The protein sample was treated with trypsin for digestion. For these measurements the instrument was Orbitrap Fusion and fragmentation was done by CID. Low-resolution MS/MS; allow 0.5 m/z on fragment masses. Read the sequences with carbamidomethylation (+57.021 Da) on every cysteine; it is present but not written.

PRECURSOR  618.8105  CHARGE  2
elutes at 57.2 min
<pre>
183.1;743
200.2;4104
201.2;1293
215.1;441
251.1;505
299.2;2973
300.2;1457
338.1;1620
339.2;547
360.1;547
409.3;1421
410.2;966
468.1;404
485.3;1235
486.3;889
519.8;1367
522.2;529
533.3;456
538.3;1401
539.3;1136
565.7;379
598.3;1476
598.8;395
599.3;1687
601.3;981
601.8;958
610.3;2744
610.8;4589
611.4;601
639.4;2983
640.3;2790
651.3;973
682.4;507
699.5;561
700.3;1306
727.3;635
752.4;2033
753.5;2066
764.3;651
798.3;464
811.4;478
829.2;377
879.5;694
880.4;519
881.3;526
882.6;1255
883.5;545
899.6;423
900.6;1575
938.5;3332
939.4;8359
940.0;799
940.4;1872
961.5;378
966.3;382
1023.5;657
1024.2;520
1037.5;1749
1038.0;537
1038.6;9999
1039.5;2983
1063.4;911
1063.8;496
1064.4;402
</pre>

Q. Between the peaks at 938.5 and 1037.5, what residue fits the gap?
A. The gap equals 99.0 and corresponds to valine (V), which has a residue mass of 99.1.

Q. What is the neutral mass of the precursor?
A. The calculation (m/z − 1.00728) × 2 returns 1235.606 Da.

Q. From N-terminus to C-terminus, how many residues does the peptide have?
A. Number of residues: 11.

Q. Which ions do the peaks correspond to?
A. 409.3 is y3 +AYR, 538.3 is y4 +E, 639.4 is y5 +T, 752.4 is y6 +L, 938.5 is y8 +GE, 1037.5 is y9 +V, 200.2 is b2 +AQ, 299.2 is b3 +V, 485.3 is b5 +GE, 598.3 is b6 +L, 699.5 is b7 +T, 183.1 is b2-17, 468.1 is b5-17, 682.4 is b7-17, 811.4 is b8-17, 338.1 is y2 or b4-18

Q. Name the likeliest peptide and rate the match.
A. AQVGELTEAYR
Chance of being right: 99%

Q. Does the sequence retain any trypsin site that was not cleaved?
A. No missed sites.

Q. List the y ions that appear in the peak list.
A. y3, y4, y5, y6, y8 and y9.

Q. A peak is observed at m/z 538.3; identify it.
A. The peak at m/z 538.3 is assigned to y4, which represents the last 4 residues (EAYR), charge 1+.

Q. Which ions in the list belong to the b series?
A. b2, b3, b5, b6 and b7.